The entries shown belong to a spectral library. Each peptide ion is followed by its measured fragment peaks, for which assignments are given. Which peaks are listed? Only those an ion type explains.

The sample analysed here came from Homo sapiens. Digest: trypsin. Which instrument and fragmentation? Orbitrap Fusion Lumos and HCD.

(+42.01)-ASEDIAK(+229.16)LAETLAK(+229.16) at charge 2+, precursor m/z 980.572
BEGIN PEAKS
230.17/100 (whole tag)
332.11/29 (internal SED)
376.28/65 (y1)
445.16/20 (b4)
447.31/35 (y2)
542.39/7 (y3-H2O)
558.24/11 (b5)
560.40/17 (y3)
661.45/36 (y4)
666.44/26 (y8^2)
701.96/19 (y9^2)
702.46/28 (y9^2 isotope)
758.50/58 (y10^2)
759.00/83 (y10^2 isotope)
790.49/25 (y5)
816.02/16 (y11^2)
861.53/51 (y6)
924.05/10 (y13^2)
924.56/19 (y13^2 isotope)
958.54/19 (a7)
971.57/17 (precursor-H2O^2)
974.61/41 (y7)
986.54/60 (b7)
1071.63/7 (a8)
1099.62/27 (b8)
1170.66/18 (b9)
1171.67/19 (b9 isotope)
1299.70/26 (b10)
1331.87/8 (y8)
1332.88/11 (y8 isotope)
1400.75/8 (b11)
1401.75/11 (b11 isotope)
1402.91/11 (y9)
1403.91/12 (y9 isotope)
END PEAKS
Estimated confidence: very high, 99%